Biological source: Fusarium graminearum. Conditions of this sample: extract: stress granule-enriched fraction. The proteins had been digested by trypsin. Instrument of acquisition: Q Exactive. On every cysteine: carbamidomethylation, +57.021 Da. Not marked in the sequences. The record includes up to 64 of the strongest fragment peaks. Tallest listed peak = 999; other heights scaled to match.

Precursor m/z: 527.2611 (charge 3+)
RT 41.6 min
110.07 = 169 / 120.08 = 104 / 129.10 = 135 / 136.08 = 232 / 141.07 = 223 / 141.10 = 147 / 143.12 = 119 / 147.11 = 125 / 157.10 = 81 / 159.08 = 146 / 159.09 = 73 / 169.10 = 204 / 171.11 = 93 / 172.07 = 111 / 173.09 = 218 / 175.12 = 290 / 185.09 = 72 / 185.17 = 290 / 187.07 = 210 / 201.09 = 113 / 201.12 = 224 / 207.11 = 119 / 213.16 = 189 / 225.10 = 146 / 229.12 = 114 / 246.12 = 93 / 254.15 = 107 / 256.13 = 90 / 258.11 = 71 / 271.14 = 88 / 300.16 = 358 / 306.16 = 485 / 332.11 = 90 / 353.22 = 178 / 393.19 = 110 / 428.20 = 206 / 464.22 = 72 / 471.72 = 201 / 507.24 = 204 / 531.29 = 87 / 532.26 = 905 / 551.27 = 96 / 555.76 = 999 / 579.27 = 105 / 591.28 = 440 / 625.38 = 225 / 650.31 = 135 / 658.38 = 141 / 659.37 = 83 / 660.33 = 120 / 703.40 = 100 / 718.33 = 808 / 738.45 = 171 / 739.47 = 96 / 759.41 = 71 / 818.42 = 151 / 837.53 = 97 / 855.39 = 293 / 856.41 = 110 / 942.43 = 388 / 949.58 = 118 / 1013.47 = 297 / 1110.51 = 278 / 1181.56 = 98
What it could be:
- ADLVAPASHWPEMR, 0.99
Mods: none | Formula: C70H106N20O20S | Matched intensity: 68% | Bonds covered: 11 of 13 | Source protein: Diphosphomevalonate decarboxylase ERG19 (ERG19, I1S130)
Ion assignments:
110.07 = 169 [immonium H] / 120.08 = 104 [n/a] / 129.10 = 135 [n/a] / 136.08 = 232 [n/a] / 141.07 = 223 [n/a] / 141.10 = 147 [int(AP-CO)] / 143.12 = 119 [int(VA-CO)] / 147.11 = 125 [n/a] / 157.10 = 81 [n/a] / 159.08 = 146 [a2] / 159.09 = 73 [immonium W] / 169.10 = 204 [int(AP)] / 171.11 = 93 [int(VA)] / 172.07 = 111 [n/a] / 173.09 = 218 [n/a] / 175.12 = 290 [y1] / 185.09 = 72 [n/a] / 185.17 = 290 [int(LV-CO)] / 187.07 = 210 [b2] / 201.09 = 113 [n/a] / 201.12 = 224 [int(DL-CO)] / 207.11 = 119 [n/a] / 213.16 = 189 [int(LV)] / 225.10 = 146 [int(SH)] / 229.12 = 114 [int(DL)] / 246.12 = 93 [n/a] / 254.15 = 107 [n/a] / 256.13 = 90 [int(PAS)] / 258.11 = 71 [n/a] / 271.14 = 88 [n/a] / 300.16 = 358 [b3] / 306.16 = 485 [y2] / 332.11 = 90 [n/a] / 353.22 = 178 [n/a] / 393.19 = 110 [int(PASH)] / 428.20 = 206 [y6^2+] / 464.22 = 72 [n/a] / 471.72 = 201 [y7^2+] / 507.24 = 204 [y8^2+] / 531.29 = 87 [n/a] / 532.26 = 905 [y4] / 551.27 = 96 [n/a] / 555.76 = 999 [y9^2+] / 579.27 = 105 [int(PASHW)] / 591.28 = 440 [y10^2+] / 625.38 = 225 [n/a] / 650.31 = 135 [n/a] / 658.38 = 141 [n/a] / 659.37 = 83 [n/a] / 660.33 = 120 [n/a] / 703.40 = 100 [n/a] / 718.33 = 808 [y5] / 738.45 = 171 [n/a] / 739.47 = 96 [n/a] / 759.41 = 71 [n/a] / 818.42 = 151 [n/a] / 837.53 = 97 [n/a] / 855.39 = 293 [y6] / 856.41 = 110 [n/a] / 942.43 = 388 [y7] / 949.58 = 118 [n/a] / 1013.47 = 297 [y8] / 1110.51 = 278 [y9] / 1181.56 = 98 [y10]